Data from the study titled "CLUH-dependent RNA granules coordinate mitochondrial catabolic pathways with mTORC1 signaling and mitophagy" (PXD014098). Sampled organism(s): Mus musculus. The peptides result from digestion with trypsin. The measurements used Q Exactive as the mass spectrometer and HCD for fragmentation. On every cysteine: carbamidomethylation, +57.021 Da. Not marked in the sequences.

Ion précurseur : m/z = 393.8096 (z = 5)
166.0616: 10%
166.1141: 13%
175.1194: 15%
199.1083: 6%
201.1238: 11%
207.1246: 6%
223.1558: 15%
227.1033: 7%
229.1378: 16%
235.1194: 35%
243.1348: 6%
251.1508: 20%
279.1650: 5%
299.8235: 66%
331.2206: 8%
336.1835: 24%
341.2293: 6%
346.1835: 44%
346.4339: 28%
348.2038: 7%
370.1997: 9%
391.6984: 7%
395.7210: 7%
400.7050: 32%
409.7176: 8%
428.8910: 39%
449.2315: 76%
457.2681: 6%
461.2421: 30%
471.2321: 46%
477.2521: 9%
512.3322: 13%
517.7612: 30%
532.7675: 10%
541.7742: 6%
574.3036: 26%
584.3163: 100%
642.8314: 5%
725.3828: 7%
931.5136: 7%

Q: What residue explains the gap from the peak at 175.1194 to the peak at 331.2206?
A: Between the peaks lies a gap of 156.1012, matching arginine (R), for which the residue mass is 156.1011.

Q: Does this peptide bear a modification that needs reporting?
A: No modification to report.

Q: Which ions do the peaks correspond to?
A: 166.1141 y(2) 2+, 175.1194 y(1), 199.1083 int PE-CO, 207.1246 int PH-CO, 223.1558 int HL-CO, 227.1033 int PE, 235.1194 int PH, 251.1508 int HL, 279.1650 y(4) 2+, 299.8235 y(7) 3+, 331.2206 y(2), 336.1835 y(5) 2+, 341.2293 b(3), 348.2038 int PHL, 391.6984 y(6)-H2O 2+, 400.7050 y(6) 2+, 409.7176 b(7) 2+, 428.8910 y(10) 3+, 449.2315 y(7) 2+, 461.2421 y(11) 3+, 471.2321 int ARQD, 517.7612 y(8) 2+, 574.3036 y(9) 2+, 584.3163 b(5), 642.8314 y(10) 2+, 931.5136 b(8)

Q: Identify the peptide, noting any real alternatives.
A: LARQDPHLHPENPERR 99%